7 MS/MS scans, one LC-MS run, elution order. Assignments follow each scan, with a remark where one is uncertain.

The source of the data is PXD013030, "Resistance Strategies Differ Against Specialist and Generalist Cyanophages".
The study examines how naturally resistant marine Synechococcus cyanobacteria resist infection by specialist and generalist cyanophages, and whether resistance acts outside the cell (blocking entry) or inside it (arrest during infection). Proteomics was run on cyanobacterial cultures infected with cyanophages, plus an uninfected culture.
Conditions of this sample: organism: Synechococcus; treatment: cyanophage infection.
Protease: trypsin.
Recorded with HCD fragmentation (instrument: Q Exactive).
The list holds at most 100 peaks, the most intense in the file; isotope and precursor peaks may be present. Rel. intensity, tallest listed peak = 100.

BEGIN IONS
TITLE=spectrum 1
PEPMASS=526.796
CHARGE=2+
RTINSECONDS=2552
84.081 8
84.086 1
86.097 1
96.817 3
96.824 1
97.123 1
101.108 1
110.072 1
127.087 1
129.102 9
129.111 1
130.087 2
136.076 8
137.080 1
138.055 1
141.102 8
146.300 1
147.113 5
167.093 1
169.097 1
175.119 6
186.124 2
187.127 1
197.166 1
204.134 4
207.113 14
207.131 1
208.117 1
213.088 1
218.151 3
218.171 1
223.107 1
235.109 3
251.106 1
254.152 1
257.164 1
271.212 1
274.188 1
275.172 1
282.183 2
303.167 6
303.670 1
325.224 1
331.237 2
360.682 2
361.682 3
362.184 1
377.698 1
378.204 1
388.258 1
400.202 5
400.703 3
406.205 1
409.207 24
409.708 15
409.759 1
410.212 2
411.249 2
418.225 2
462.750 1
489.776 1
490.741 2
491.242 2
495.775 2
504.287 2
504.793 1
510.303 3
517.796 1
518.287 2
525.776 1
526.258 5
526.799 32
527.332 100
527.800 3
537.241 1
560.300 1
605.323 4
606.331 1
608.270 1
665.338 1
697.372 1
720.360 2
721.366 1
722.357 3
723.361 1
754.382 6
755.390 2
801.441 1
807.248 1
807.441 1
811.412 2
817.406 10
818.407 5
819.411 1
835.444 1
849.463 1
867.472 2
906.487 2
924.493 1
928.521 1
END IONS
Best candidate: K(+57.02)LGHNDLAK
Reliability: unlikely, 30%
Alternatives: (+57.02)-KLGHNDLAK (unlikely, 30%); KLGH(+57.02)NDLAK (unlikely, 10%); other (unlikely, 30%)
Localization is not certain.
Assigned peaks (top candidate): 526.799 [parent(2+)], 129.102 [y1-H2O], 84.081 [immonium K-NH3], 754.382 [y7], 147.113 [y1], 218.151 [y2], 361.682 [b6(2+)], 722.357 [b6], 130.087 [y1-NH3], 282.183 [b2-NH3], 331.237 [y3], 906.487 [b8], 867.472 [y8], 518.287 [parent-NH3(2+)], 755.390 [y7 isotope], 418.225 [b7(2+)], 849.463 [y8-H2O], 86.097 [immonium L/I], 835.444 [b7], 362.184 [b6(2+) isotope], 517.796 [parent-H2O(2+)], 101.108 [immonium K], 377.698 [y7(2+)], 697.372 [y6], 110.072 [immonium H], 271.212 [a2], 723.361 [b6 isotope], 560.300 [y5]

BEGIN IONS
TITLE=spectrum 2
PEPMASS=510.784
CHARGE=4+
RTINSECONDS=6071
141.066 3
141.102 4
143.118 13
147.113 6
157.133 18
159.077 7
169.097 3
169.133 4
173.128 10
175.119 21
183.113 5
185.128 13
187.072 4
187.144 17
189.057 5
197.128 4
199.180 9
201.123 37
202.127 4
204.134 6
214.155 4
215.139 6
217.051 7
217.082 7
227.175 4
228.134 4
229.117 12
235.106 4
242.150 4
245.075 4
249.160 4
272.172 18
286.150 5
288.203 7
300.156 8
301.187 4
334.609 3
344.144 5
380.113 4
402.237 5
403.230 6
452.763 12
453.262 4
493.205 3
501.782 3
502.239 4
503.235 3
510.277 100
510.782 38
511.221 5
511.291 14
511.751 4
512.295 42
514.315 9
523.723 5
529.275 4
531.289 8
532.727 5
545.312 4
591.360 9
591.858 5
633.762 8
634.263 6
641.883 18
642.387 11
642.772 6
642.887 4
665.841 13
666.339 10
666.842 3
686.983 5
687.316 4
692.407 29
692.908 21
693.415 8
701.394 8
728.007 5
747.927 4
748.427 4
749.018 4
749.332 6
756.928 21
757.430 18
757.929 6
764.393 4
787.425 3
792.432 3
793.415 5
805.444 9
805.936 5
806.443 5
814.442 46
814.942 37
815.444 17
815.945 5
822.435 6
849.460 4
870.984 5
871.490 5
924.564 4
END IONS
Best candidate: LADLDETTTRPVTLGK(+57.02)PR
Reliability: likely, 75%
Alternatives: other (unlikely, 25%)
Assigned peaks: 814.442 [y14(2+)], 510.782 [parent(4+)], 814.942 [y14(2+) isotope], 692.407 [y12(2+)], 756.928 [y13(2+)], 692.908 [y12(2+) isotope], 175.119 [y1], 157.133 [a2], 757.430 [y13(2+) isotope], 272.172 [y2], 641.883 [y11(2+)], 815.444 [y14(2+) 2nd isotope], 185.128 [b2], 642.387 [y11(2+) isotope], 514.315 [y4], 805.444 [y14-H2O(2+)], 591.360 [y10(2+)], 300.156 [b3], 693.415 [y12(2+) 2nd isotope], 757.929 [y13(2+) 2nd isotope], 815.945 [y14(2+) 3rd isotope], 871.490 [y15(2+) isotope], 344.144 [int(DLD)], 870.984 [y15(2+)], 591.858 [y10(2+) isotope], 748.427 [y13-H2O(2+) isotope], 924.564 [y8], 642.887 [y11(2+) 2nd isotope], 747.927 [y13-H2O(2+)]

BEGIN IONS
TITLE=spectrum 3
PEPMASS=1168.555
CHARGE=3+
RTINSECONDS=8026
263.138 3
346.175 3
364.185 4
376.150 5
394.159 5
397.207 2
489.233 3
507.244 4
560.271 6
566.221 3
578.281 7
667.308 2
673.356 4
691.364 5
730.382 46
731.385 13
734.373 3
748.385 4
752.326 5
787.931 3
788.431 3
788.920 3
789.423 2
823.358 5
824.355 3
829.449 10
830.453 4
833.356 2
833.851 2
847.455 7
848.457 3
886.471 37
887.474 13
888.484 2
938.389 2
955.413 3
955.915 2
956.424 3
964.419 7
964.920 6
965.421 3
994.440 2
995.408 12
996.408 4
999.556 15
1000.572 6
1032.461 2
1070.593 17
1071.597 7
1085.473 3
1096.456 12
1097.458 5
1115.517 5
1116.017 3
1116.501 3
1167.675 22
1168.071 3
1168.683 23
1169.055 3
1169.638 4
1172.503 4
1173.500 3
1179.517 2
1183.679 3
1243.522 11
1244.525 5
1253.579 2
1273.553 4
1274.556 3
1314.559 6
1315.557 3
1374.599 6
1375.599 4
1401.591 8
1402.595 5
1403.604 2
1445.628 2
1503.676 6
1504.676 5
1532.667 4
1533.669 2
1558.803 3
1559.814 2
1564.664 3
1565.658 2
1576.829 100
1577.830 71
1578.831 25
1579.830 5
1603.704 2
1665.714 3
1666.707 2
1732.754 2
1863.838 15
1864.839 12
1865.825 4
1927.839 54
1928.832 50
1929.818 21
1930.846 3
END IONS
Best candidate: MAAC(+57.02)LRDMEIILRYVTYSAFTGDASVM(+15.99)EDR picked at isotope +3
Reliability: probable, 90%
Calculated mass: 3499.6244 Da
Explained intensity: 31%
Bonds covered: 12 of 29
Order not fixed by the main ion series: M1-R13, Y14-V15, S25-V26, M27-R30
Assigned peaks: 1927.839 [y17], 1928.832 [y17 isotope], 1863.838 [y17-CH4SO], 1864.839 [y17-CH4SO isotope], 1096.456 [y10], 995.408 [y9], 1243.522 [y11], 1401.591 [y13], 964.419 [y17(2+)], 1314.559 [y12], 964.920 [y17(2+) isotope], 1402.595 [y13 isotope], 823.358 [y7], 1244.525 [y11 isotope], 1097.458 [y10 isotope], 752.326 [y6], 996.408 [y9 isotope], 364.185 [int(YVT)], 1315.557 [y12 isotope], 956.424 [y17-H2O(2+) 2nd isotope], 965.421 [y17(2+) 2nd isotope], 566.221 [y4], 824.355 [y7 isotope], 1665.714 [y15], 1564.664 [y14], 955.413 [y17-H2O(2+)], 346.175 [int(YVT-H2O)], 938.389 [y8], 955.915 [y17-H2O(2+) isotope], 833.356 [y15(2+)], 833.851 [y15(2+) isotope], 1403.604 [y13 2nd isotope], 1032.461 [y10-CH4SO], 1565.658 [y14 isotope], 1666.707 [y15 isotope]

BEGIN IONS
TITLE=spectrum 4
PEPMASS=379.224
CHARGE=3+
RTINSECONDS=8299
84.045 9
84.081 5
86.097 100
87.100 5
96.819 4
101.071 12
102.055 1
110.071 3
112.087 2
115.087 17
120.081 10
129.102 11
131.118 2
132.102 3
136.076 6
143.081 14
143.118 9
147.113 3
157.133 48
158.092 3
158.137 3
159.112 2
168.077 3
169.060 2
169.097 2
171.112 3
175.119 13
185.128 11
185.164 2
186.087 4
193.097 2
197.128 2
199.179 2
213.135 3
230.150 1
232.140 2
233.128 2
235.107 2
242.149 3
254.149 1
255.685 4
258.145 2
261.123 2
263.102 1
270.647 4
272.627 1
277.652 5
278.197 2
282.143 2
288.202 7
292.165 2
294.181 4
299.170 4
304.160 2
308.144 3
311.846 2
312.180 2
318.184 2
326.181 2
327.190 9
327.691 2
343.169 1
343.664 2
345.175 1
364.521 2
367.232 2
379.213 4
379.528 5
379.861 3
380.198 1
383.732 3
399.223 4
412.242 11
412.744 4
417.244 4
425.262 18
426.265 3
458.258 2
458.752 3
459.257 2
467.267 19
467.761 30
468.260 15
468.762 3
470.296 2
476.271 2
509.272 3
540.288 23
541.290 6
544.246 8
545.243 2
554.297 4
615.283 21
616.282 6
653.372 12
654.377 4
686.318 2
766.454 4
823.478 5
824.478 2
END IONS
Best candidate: ALQGLIDHLR
Reliability: confident, 99%
Calculated mass: 1134.6509 Da
Explained intensity: 66%
Bonds covered: 8 of 9
Order not fixed by the main ion series: A1-L2
Assigned peaks: 86.097 [immonium L/I], 157.133 [a2], 467.761 [y8-NH3(2+)], 540.288 [y4], 467.267 [y8-H2O(2+)], 425.262 [y3], 468.260 [y8-NH3(2+) isotope], 175.119 [y1], 653.372 [y5], 101.071 [immonium Q], 412.242 [y7(2+)], 185.128 [b2], 143.118 [int(GL-CO)], 327.190 [y5(2+)], 84.045 [immonium Q-NH3], 288.202 [y2], 541.290 [y4 isotope], 87.100 [immonium L/I isotope], 823.478 [y7], 299.170 [int(LQG)], 654.377 [y5 isotope], 412.744 [y7(2+) isotope], 270.647 [y4(2+)], 766.454 [y6], 399.223 [int(GLID)], 186.087 [int(QG)], 158.137 [a2 isotope], 426.265 [y3 isotope], 171.112 [int(GL)], 110.071 [immonium H], 383.732 [y6(2+)], 242.149 [int(LQ)], 468.762 [y8-NH3(2+) 2nd isotope], 158.092 [y1-NH3], 213.135 [y3(2+)], 824.478 [y7 isotope], 327.691 [y5(2+) isotope], 476.271 [y8(2+)], 318.184 [y5-H2O(2+)], 112.087 [immonium R-NH3]

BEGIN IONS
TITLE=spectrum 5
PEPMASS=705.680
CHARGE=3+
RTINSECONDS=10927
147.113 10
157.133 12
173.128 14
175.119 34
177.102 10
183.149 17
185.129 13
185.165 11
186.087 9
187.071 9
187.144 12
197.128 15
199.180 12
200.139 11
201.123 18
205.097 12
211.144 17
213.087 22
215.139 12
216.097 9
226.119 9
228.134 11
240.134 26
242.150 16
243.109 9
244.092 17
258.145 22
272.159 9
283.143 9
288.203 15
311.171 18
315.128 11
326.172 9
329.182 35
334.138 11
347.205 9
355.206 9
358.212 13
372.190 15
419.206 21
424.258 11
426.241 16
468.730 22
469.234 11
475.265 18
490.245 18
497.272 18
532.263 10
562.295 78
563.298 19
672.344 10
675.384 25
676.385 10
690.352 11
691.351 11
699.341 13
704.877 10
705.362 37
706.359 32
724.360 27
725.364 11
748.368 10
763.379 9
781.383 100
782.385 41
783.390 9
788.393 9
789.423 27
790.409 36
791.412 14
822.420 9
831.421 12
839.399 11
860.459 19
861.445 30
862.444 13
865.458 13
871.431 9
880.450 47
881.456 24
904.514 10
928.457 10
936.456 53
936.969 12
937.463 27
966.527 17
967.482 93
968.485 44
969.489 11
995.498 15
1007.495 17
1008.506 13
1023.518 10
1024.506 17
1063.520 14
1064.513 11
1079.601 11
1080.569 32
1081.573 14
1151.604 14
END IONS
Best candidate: GGQPLFFGEGTYAN(+0.98)LSQTAR
Reliability: possible, 55%
Alternatives: GGQ(+0.98)PLFFGEGTYANLSQTAR (unlikely, 20%); GGQPLFFGEGTYANLSQTAR picked at isotope +1 (unlikely, 15%)
Assigned peaks (top candidate): 562.295 [y5], 790.409 [y7], 329.182 [y6-H2O(2+)], 175.119 [y1], 861.445 [y8], 675.384 [y6], 563.298 [y5 isotope], 475.265 [y4], 244.092 [int(GEG)], 1024.506 [y9], 1007.495 [y9-NH3], 791.412 [y7 isotope], 1008.506 [y9-NH3 isotope], 862.444 [y8 isotope], 358.212 [int(PLF)], 936.969 [y17(2+)], 334.138 [int(FGE)], 691.351 [int(PLFFGE)], 928.457 [y17-NH3(2+)], 676.385 [y6 isotope], 243.109 [b3], 347.205 [y3], 283.143 [int(GQP)]

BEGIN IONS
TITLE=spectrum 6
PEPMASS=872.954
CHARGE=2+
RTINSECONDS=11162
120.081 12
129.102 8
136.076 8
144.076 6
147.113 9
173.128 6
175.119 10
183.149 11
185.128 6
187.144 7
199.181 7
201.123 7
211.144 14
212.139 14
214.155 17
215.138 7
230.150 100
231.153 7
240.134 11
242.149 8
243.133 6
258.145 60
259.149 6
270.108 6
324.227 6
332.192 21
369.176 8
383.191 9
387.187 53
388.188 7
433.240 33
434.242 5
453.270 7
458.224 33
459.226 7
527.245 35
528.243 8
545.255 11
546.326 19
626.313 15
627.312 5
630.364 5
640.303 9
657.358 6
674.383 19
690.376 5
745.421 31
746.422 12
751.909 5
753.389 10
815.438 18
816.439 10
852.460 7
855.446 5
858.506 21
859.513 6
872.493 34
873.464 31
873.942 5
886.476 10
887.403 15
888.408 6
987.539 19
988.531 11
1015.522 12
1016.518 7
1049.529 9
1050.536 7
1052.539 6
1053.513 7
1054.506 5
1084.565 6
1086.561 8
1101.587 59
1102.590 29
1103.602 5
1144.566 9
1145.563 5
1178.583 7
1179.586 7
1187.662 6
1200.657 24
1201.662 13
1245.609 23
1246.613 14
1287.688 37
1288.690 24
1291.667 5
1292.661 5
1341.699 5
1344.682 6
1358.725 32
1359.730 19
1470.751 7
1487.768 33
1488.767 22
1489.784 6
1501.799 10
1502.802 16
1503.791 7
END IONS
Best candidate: (+57.02)-SLEASVNELAQITGQK
Reliability: possible, 60%
Alternatives: other (possible, 40%)
Assigned peaks: 230.150 [a2], 258.145 [b2], 1101.587 [y10], 387.187 [b3], 1287.688 [y12], 527.245 [b5-H2O], 433.240 [y4], 458.224 [b4], 1487.768 [y14], 1358.725 [y13], 745.421 [y7], 1102.590 [y10 isotope], 1288.690 [y12 isotope], 1200.657 [y11], 1488.767 [y14 isotope], 332.192 [y3], 858.506 [y8], 674.383 [y6], 1359.730 [y13 isotope], 987.539 [y9], 546.326 [y5], 214.155 [int(QI-CO)], 626.313 [b6-H2O], 887.403 [b8], 1201.662 [y11 isotope], 746.422 [y7 isotope], 545.255 [b5], 240.134 [b2-H2O], 147.113 [y1], 242.149 [int(QI)], 129.102 [y1-H2O], 369.176 [b3-H2O], 231.153 [a2 isotope], 1470.751 [b14], 215.138 [int(IT)], 388.188 [b3 isotope], 459.226 [b4 isotope], 1053.513 [b10-H2O], 187.144 [int(IT-CO)], 657.358 [y6-NH3], 859.513 [y8 isotope], 243.133 [int(LE)], 888.408 [b8 isotope], 185.128 [int(LA)], 1084.565 [y10-NH3], 259.149 [b2 isotope], 1103.602 [y10 2nd isotope], 1341.699 [y13-NH3], 434.242 [y4 isotope], 627.312 [b6-H2O isotope]

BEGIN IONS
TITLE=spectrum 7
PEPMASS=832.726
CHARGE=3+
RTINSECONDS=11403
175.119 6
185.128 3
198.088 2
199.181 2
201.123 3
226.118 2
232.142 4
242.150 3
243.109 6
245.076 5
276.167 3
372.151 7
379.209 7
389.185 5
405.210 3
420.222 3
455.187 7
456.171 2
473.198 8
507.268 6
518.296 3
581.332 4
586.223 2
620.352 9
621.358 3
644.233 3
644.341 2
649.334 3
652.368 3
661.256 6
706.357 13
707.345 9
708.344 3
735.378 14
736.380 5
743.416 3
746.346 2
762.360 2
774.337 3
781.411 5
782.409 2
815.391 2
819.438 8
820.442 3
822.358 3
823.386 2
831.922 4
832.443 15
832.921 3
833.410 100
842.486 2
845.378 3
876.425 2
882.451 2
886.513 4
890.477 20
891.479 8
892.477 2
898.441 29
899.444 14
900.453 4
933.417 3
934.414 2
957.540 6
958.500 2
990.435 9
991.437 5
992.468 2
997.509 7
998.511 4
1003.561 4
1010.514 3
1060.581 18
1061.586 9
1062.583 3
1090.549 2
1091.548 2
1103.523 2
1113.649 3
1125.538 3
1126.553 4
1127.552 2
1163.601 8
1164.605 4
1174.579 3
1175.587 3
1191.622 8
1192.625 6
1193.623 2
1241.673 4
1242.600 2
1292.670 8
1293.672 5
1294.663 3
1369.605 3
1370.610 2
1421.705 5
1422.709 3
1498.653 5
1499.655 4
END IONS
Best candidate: AIGPLEAETQDEDEVYDLQFGR picked at isotope +1
Reliability: confident, 99%
Calculated mass: 2494.1500 Da
Explained intensity: 27%
Bonds covered: 17 of 21
Order not fixed by the main ion series: A1-I2, P4-E6, E12-D13
Assigned peaks: 898.441 [y7], 899.444 [y7 isotope], 735.378 [y6], 620.352 [y5], 379.209 [y3], 997.509 [y8], 507.268 [y4], 175.119 [y1], 736.380 [y6 isotope], 1498.653 [b14], 781.411 [b8], 581.332 [b6], 900.453 [y7 2nd isotope], 1126.553 [y9], 232.142 [y2], 1499.655 [b14 isotope], 998.511 [y8 isotope], 242.150 [b3], 621.358 [y5 isotope], 652.368 [b7], 1369.605 [b13], 185.128 [b2], 1010.514 [b10], 1125.538 [b11], 1370.610 [b13 isotope], 1127.552 [y9 isotope], 782.409 [b8 isotope], 882.451 [b9]